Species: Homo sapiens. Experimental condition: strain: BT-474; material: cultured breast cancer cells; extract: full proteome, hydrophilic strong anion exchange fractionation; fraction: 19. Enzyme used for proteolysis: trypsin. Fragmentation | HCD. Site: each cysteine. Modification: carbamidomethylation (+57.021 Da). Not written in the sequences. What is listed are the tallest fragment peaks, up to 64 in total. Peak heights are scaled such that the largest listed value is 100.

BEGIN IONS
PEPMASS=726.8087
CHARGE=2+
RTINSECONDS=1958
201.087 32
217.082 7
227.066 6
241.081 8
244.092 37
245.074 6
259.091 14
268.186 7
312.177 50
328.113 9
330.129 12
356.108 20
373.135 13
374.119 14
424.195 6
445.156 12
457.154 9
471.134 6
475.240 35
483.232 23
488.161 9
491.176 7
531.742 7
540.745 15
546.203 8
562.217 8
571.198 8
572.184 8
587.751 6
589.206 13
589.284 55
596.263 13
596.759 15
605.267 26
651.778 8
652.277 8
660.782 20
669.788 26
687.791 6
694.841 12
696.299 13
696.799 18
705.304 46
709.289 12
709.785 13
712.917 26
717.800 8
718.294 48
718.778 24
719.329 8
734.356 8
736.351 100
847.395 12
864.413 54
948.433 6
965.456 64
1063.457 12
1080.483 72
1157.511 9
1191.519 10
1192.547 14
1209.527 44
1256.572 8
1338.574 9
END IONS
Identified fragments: 217.082: internal DT; 227.066: internal ED-H2O; 241.081: internal EE-H2O; 244.092: b2; 245.074: internal ED; 259.091: internal EE; 312.177: y2; 356.108: internal EED-H2O; 373.135: b3; 374.119: internal EED; 424.195: y6-NH3(2+); 475.240: y3; 483.232: y7(2+); 488.161: b4; 531.742: y8-H2O(2+); 540.745: y8(2+); 571.198: b5-H2O; 589.206: b5; 589.284: y4; 596.263: y9-H2O(2+); 596.759: y9-NH3(2+); 605.267: y9(2+); 660.782: y10-H2O(2+); 669.788: y10(2+); 717.800: precursor-H2O(2+); 718.294: precursor-NH3(2+); 719.329: y5-NH3; 736.351: y5; 864.413: y6; 948.433: y7-NH3; 965.456: y7; 1063.457: y8-NH3; 1080.483: y8; 1191.519: y9-H2O; 1209.527: y9; 1338.574: y10
Peptide call: (carb)-AEEDTQFNYHR [firm, 99%]
Chemical formula: C61H85N19O23
Theoretical neutral mass: 1451.6066 Da
Error: -2.6 ppm
Matched intensity: 71%
Bonds covered: 9 of 10
Source protein: Structural maintenance of chromosomes protein 1A (SMC1A, Q14683)
Protein's organism: Homo sapiens
Measured neutral mass: 1451.603 Da
Residues whose order the peaks leave open: H10-R11